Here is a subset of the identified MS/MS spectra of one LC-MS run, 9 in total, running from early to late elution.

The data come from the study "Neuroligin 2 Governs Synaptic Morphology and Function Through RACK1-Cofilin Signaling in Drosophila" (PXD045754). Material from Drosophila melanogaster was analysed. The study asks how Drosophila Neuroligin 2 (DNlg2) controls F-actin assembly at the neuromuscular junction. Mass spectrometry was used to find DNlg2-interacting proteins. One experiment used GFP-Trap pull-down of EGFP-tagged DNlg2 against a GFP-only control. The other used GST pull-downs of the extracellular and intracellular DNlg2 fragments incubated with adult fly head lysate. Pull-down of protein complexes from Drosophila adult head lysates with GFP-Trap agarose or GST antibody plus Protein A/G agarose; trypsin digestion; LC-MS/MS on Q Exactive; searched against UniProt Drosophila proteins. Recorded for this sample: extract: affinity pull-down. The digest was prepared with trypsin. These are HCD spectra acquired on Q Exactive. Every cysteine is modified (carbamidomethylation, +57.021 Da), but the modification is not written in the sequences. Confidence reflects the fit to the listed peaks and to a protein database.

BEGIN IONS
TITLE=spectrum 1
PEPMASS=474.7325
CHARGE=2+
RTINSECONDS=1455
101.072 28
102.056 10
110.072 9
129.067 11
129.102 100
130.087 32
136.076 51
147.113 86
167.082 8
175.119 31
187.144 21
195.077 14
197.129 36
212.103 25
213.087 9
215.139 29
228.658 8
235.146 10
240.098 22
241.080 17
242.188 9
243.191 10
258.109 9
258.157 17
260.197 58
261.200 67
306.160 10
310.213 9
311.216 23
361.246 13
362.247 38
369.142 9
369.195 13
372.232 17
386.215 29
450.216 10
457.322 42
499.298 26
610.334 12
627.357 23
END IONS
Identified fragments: 175.119 (y1 +R), 450.216 (y3 +QM(ox)), 258.109 (b2 +QE), 258.157 (y2-CH4SO), 386.215 (y3-CH4SO), 499.298 (y4-CH4SO), 627.357 (y5-CH4SO), 240.098 (b2-H2O), 241.080 (b2-NH3), 369.142 (b3-NH3), 101.072 (a1), 102.056 (Imm-E)
Peptide candidates:
* QEQLQM(ox)R, 90%
Modifications: oxidation on M6; Error: +1.0 ppm; Intensity explained: 23%; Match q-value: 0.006; Protein: Fat-body protein 1 (Fbp1, Q04691)

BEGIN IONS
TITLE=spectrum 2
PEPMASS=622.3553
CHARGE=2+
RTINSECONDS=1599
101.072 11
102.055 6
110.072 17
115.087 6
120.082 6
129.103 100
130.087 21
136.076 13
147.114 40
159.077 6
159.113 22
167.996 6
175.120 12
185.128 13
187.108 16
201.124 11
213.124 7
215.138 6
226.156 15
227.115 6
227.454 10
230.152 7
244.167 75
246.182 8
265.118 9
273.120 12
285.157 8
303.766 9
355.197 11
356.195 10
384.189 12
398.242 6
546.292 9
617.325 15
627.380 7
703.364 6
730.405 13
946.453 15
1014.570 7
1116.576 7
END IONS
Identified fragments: 147.114 (y1 +K), 244.167 (y2 +P), 546.292 (y5 +SSQ), 617.325 (y6 +A), 730.405 (y7 +L), 1014.570 (y10 +GNL), 230.152 (b2 +KT), 627.380 (b6), 129.103 (y1-H2O), 130.087 (y1-NH3), 226.156 (y2-H2O), 355.197 (y3-NH3), 213.124 (b2-NH3), 384.189 (b4-NH3), 273.120 (int(TGN)), 285.157 (int(GNL)), 398.242 (int(GNLL)), 101.072 (Imm-Q)
Peptide candidates:
* KTGNLLASSQPK, 99%
Modifications: none; Error: +2.3 ppm; Intensity explained: 63%; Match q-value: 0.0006; Protein: Granny smith, isoform F (grsm, A0A0C4FEI8)

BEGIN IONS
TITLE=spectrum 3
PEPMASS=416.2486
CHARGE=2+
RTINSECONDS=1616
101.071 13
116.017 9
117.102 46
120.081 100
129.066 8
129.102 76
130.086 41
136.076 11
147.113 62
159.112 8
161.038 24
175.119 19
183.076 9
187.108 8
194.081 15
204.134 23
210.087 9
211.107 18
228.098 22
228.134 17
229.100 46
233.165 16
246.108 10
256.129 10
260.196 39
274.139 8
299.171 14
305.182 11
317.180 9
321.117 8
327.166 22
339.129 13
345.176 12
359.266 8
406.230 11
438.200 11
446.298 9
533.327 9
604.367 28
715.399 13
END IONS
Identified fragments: 147.113 (y1 +K), 260.196 (y2 +L), 359.266 (y3 +V), 446.298 (y4 +S), 533.327 (y5 +S), 604.367 (y6 +A), 228.134 (b2 +VQ), 299.171 (b3 +A), 129.102 (y1-H2O), 130.086 (y1-NH3), 715.399 (y7-NH3), 211.107 (b2-NH3), 228.098 (int(ASS-H2O)), 246.108 (int(ASS)), 256.129 (int(SSV-H2O)), 274.139 (int(SSV)), 345.176 (int(ASSV)), 101.071 (Imm-Q)
Peptide candidates:
* VQASSVLK, 99%
Modifications: none; Error: -4.2 ppm; Intensity explained: 48%; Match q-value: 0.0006; Protein: 6-phosphogluconate dehydrogenase, decarboxylating (Pgd, P41572)

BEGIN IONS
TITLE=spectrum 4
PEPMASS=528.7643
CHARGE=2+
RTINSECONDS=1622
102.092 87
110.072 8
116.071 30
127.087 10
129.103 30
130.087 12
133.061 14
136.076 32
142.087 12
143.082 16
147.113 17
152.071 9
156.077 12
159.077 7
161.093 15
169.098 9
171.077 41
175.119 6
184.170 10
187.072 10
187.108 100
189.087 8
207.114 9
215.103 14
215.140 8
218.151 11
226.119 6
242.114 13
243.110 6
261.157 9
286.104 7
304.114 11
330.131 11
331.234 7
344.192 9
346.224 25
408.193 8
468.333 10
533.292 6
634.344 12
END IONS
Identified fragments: 147.113 (y1 +K), 218.151 (y2 +A), 331.234 (y3 +L), 533.292 (y5 +SD), 634.344 (y6 +T), 189.087 (b2 +ST), 129.103 (y1-H2O), 130.087 (y1-NH3), 171.077 (b2-H2O), 242.114 (b3-H2O), 161.093 (a2), 286.104 (int(TSD-H2O)), 304.114 (int(TSD)), 136.076 (Imm-Y)
Peptide candidates:
* STAYTSDLAK, 99%
Modifications: none; Error: +0.5 ppm; Intensity explained: 33%; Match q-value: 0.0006; Protein: Probable 2-oxoadipate dehydrogenase complex component E1 homolog (Oadh, Q9VA02)

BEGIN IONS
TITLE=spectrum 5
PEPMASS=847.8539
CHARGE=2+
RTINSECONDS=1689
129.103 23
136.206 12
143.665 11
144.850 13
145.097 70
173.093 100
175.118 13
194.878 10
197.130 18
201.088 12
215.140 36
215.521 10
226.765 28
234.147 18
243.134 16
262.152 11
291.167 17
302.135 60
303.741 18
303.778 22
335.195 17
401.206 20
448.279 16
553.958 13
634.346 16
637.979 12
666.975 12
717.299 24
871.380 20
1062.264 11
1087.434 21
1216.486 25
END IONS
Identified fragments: 234.147 (y2 +SK), 291.167 (y3 +G), 717.299 (y6 +CHE), 173.093 (b2 +TA), 302.135 (b3 +E), 129.103 (y1-H2O), 871.380 (y8-CH4SO), 1216.486 (y11-CH4SO), 145.097 (a2)
Peptide candidates:
* TAELESEAM(ox)CHEGSK, 90%
Modifications: oxidation on M9; Error: +0.5 ppm; Intensity explained: 49%; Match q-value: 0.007; Protein: Coronin (coro, A0A0B4KEJ7)

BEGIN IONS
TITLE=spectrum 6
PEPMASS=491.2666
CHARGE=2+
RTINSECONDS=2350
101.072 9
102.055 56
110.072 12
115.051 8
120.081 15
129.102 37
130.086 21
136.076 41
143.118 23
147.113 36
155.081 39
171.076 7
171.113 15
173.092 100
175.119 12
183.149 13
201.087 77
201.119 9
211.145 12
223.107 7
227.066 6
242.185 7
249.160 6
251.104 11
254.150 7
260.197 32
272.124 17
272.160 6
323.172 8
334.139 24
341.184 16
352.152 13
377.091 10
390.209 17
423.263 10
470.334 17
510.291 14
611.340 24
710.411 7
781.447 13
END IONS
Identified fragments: 147.113 (y1 +K), 260.197 (y2 +L), 423.263 (y3 +Y), 510.291 (y4 +S), 611.340 (y5 +T), 710.411 (y6 +V), 781.447 (y7 +A), 201.087 (b2 +AE), 272.124 (b3 +A), 129.102 (y1-H2O), 130.086 (y1-NH3), 242.185 (y2-H2O), 173.092 (a2), 143.118 (int(AV-CO)), 171.113 (int(AV)), 223.107 (int(SY-CO)), 251.104 (int(SY)), 254.150 (int(AVT-H2O)), 272.160 (int(AVT)), 334.139 (int(TSY-H2O)), 352.152 (int(TSY)), 102.055 (Imm-E), 136.076 (Imm-Y)
Peptide candidates:
* AEAVTSYLK, 99%
Modifications: none; Error: +0.8 ppm; Intensity explained: 74%; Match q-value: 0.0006; Protein: Glycerol-3-phosphate dehydrogenase (Gpo1, Q7K569)

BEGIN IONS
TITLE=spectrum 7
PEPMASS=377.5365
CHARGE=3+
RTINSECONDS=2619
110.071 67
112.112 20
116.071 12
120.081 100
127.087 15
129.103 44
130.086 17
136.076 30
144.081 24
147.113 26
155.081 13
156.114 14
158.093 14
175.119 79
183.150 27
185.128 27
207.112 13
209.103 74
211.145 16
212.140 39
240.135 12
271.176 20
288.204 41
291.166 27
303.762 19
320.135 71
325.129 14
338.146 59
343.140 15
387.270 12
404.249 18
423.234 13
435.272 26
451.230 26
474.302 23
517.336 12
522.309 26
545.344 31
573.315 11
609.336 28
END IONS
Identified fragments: 175.119 (y1 +R), 288.204 (y2 +I), 435.272 (y3 +F), 522.309 (y4 +S), 609.336 (y5 +S), 209.103 (b2 +HA), 338.146 (b3 +E), 451.230 (b4 +I), 158.093 (y1-NH3), 271.176 (y2-NH3), 320.135 (b3-H2O), 423.234 (a4), 185.128 (int(IA)), 110.071 (Imm-H), 120.081 (Imm-F)
Peptide candidates:
* HAEIASSFIR, 99%
Modifications: none; Error: -0.3 ppm; Intensity explained: 57%; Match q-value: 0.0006; Protein: GEO11443p1 (UQCR-6.4, Q500Y7)

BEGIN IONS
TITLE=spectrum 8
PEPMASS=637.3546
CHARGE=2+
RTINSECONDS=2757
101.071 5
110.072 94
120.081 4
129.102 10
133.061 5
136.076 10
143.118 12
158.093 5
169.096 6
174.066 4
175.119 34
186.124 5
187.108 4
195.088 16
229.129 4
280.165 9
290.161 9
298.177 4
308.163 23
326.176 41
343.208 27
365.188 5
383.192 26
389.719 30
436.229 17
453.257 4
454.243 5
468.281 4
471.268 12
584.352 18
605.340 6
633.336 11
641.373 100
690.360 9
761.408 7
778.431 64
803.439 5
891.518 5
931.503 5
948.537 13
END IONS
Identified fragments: 175.119 (y1 +R), 343.208 (y3 +PA), 471.268 (y4 +Q), 584.352 (y5 +L), 641.373 (y6 +G), 778.431 (y7 +H), 389.719 (y7²⁺), 891.518 (y8 +I), 948.537 (y9 +G), 383.192 (b4), 633.336 (b6 +IH), 690.360 (b7 +G), 803.439 (b8 +L), 931.503 (b9 +Q), 158.093 (y1-NH3), 229.129 (y2-NH3), 453.257 (y4-H2O), 454.243 (y4-NH3), 761.408 (y7-NH3), 308.163 (b3-H2O), 298.177 (a3), 605.340 (a6), 169.096 (int(PA)), 195.088 (int(HG)), 436.229 (int(HGLQ)), 101.071 (Imm-Q), 110.072 (Imm-H)
Peptide candidates:
* (pyro)-QTLGIHGLQPAR, 99%
Modifications: cyclisation to pyroglutamate on the N-terminus; Error: +0.6 ppm; Intensity explained: 82%; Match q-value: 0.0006; Protein: Malic enzyme (Men-b, E1JIZ4)

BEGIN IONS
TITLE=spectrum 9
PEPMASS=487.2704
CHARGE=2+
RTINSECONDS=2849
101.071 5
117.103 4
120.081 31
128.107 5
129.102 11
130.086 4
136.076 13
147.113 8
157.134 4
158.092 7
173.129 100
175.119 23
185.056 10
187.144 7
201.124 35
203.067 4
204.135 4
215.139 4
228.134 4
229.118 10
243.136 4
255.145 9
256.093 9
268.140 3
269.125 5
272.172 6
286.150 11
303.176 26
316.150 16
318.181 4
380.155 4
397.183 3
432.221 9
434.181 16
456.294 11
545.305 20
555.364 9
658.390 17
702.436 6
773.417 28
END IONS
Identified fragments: 175.119 (y1 +R), 303.176 (y2 +Q), 432.221 (y3 +E), 545.305 (y4 +L), 658.390 (y5 +I), 773.417 (y6 +D), 201.124 (b2 +SL), 316.150 (b3 +D), 158.092 (y1-NH3), 286.150 (y2-NH3), 173.129 (a2), 215.139 (int(LE-CO)), 229.118 (int(LD)), 243.136 (int(LE)), 101.071 (Imm-Q)
Peptide candidates:
* SLDILEQR, 99%
Modifications: none; Error: +2.3 ppm; Intensity explained: 62%; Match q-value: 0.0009